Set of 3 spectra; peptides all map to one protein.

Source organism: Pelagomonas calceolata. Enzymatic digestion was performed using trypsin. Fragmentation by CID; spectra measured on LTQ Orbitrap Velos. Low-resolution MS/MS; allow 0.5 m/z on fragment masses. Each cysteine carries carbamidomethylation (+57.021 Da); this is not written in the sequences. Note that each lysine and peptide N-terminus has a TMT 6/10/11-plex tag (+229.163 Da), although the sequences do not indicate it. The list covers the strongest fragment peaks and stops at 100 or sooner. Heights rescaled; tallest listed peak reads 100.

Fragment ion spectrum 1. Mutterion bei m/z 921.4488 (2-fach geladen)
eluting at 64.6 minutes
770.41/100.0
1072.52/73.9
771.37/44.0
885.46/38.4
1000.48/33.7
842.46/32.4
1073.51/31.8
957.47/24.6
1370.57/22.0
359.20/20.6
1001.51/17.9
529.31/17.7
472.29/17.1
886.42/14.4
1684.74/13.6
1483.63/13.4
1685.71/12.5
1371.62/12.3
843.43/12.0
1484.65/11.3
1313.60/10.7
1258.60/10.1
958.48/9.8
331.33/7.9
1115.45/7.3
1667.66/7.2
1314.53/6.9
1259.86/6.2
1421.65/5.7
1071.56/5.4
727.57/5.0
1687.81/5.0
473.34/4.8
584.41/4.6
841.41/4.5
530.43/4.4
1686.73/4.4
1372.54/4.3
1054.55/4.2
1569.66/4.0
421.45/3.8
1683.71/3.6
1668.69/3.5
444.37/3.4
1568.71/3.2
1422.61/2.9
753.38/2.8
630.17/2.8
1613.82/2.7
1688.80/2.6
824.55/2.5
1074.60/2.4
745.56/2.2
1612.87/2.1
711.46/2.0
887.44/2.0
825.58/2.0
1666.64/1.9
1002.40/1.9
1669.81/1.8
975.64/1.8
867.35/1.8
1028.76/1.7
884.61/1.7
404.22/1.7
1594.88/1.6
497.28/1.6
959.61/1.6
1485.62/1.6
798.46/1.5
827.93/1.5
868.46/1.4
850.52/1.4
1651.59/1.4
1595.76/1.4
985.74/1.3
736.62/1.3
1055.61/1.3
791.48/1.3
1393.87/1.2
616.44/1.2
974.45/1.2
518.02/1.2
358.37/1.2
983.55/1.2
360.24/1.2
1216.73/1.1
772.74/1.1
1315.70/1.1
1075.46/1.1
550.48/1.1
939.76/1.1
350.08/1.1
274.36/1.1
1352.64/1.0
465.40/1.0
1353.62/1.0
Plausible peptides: {"ELGPTDDDWYFVR": "confident"}
Assignments: 770.41 y5, 1072.52 b8, 771.37 y5 M+1, 885.46 y6, 1000.48 y7, 842.46 b6, 1073.51 b8 M+1, 957.47 b7, 1370.57 y11, 359.20 b1, 1001.51 y7 M+1, 529.31 b3, 472.29 b2, 886.42 y6 M+1, 1483.63 y12, 1371.62 y11 M+1, 843.43 b6 M+1, 1484.65 y12 M+1, 1313.60 y10, 1258.60 b9, 958.48 b7 M+1, 331.33 a1, 1115.45 y8, 1667.66 b12, 1314.53 y10 M+1, 1421.65 b10, 727.57 b5, 473.34 b2 M+1, 584.41 y4, 530.43 b3 M+1, 1054.55 b8-H2O, 421.45 y3, 1668.69 b12 M+1, 444.37 a2, 1568.71 b11, 1422.61 b10 M+1, 753.38 y5-NH3, 824.55 b6-H2O, 1055.61 b8-H2O M+1, 360.24 b1 M+1

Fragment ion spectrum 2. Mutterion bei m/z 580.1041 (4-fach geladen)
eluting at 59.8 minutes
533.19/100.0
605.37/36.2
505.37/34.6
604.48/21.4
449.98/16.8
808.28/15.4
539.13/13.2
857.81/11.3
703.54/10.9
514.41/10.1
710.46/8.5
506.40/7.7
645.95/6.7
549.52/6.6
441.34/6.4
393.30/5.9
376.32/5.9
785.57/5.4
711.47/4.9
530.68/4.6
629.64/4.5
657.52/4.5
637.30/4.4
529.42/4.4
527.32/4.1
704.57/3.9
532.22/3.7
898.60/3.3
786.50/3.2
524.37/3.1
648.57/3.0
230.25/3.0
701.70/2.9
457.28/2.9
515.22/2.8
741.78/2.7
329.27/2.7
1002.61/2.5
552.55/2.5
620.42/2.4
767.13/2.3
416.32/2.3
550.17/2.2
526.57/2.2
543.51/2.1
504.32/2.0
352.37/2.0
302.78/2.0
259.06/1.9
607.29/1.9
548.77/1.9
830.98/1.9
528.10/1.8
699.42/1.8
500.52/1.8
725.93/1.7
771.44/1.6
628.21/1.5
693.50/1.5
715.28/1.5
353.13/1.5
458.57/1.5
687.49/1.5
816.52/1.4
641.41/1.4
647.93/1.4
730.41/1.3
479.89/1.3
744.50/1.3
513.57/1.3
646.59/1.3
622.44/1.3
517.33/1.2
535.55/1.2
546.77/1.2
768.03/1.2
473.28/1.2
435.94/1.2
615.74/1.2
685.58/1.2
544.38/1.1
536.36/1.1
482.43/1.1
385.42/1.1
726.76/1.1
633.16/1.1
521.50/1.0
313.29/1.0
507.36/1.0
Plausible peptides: {"SVLQQLEETKVVEK": "confident"}
Assignments: 505.37 y2, 604.48 y3, 449.98 b6++, 808.28 b10++, 857.81 b11++, 703.54 y4, 514.41 b7++, 710.46 y8++, 506.40 y2 M+1, 645.95 y7++, 376.32 y1, 785.57 b5, 657.52 b4, 529.42 b3, 704.57 y4 M+1, 898.60 b6, 786.50 b5 M+1, 620.42 b9-H2O++, 767.13 y9++, 416.32 b2, 352.37 y4++

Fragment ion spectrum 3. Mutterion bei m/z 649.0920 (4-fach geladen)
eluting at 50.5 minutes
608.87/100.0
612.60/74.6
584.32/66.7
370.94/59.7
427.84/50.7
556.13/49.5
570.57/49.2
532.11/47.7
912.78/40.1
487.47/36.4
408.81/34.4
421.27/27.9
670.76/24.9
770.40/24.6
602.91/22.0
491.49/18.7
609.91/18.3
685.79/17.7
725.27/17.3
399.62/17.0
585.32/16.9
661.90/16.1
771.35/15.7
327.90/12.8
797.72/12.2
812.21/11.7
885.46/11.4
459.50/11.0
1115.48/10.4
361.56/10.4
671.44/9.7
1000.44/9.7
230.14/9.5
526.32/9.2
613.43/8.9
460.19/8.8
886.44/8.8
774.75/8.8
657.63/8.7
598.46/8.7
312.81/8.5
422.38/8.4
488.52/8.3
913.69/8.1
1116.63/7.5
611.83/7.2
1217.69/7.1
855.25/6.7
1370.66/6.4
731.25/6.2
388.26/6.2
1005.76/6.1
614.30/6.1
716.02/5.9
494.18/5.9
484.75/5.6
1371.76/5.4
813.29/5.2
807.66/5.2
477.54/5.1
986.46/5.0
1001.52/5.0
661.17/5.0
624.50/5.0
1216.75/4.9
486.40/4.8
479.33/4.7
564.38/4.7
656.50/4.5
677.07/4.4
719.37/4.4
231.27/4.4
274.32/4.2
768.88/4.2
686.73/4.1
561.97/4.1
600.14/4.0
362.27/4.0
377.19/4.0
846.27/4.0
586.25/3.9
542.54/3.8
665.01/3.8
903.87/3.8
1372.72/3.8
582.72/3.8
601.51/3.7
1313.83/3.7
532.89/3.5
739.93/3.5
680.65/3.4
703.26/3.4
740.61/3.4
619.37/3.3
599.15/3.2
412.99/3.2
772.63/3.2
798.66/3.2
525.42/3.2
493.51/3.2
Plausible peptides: {"TGVHKELGPTDDDWYFVR": "confident"}
Assignments: 608.87 y9++ or b13+++, 612.60 b7++, 584.32 y4, 556.13 b6++, 570.57 b12+++, 532.11 b11+++, 912.78 b13++, 487.47 b3, 421.27 y3, 670.76 b14+++, 770.40 y5, 491.49 b5++, 685.79 y11++, 725.27 b15+++, 585.32 y4 M+1, 771.35 y5 M+1, 797.72 b11++, 885.46 y6, 1115.48 y8, 1000.44 y7, 460.19 b9+++, 657.63 y10++ or y14+++, 312.81 b4++, 422.38 y3 M+1, 488.52 b3 M+1, 1116.63 y8 M+1, 1370.66 y11, 388.26 b2, 1005.76 b14++, 1371.76 y11 M+1, 1001.52 y7 M+1, 624.50 b4, 274.32 y2, 739.93 b10++

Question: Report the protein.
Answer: 40S ribosomal protein S19 (PECAL_1P14720, A0A8J2WX61).

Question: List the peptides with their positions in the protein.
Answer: TGVHKELGPTDDDWYFVR (44-61), ELGPTDDDWYFVR (49-61), SVLQQLEETKVVEK (107-120).

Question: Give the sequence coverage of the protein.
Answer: 32 of its 150 residues (21%).